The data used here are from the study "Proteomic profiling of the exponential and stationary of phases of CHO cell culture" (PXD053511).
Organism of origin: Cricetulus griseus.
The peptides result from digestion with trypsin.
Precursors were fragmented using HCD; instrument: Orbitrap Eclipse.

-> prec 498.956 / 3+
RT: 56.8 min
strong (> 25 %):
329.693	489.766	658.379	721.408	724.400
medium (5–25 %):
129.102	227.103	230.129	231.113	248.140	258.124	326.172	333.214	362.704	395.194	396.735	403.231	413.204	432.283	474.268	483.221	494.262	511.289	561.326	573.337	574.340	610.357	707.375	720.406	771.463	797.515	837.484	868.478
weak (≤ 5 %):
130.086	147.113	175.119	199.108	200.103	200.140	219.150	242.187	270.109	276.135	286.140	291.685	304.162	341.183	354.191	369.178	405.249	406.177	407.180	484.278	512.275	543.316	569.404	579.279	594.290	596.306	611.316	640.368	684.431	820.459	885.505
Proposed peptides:
  LKGPDVNLPEVSVK (confidence 99%)
Mods: none
Molecular formula: C67H115N17O21
Matched intensity: 57%
Bonds covered: 9 of 13
Order taken from the database: L1-K2, G3-D5, S12-V13
Ion assignments: 658.379 is y6 | 724.400 is b7 | 329.693 is y6++ | 129.102 is y1-H2O | 561.326 is y5 | 432.283 is y4 | 610.357 is b6 | 333.214 is y3 | 707.375 is b7-NH3 | 227.103 is internal-PE | 771.463 is y7 | 837.484 is b8 | 511.289 is b5 | 326.172 is internal-PEV | 494.262 is b5-NH3 | 362.704 is b7++ | 413.204 is internal-PEVS | 868.478 is y8-NH3 | 147.113 is y1 | 270.109 is internal-GPD | 354.191 is b7-NH3++ | 885.505 is y8 | 242.187 is b2 | 369.178 is internal-GPDV | 512.275 is internal-PEVSV | 543.316 is y5-H2O | 484.278 is y9-NH3++ | 130.086 is y1-NH3 | 820.459 is b8-NH3 | 199.108 is internal-PE-CO | 640.368 is y6-H2O
Likely co-fragmented peptide: QFFVAVER [z=2] - 175.119 is y1 | 276.135 is b2 | 304.162 is y2 | 403.231 is y3 | 474.268 is y4 | 573.337 is y5 | 720.406 is y6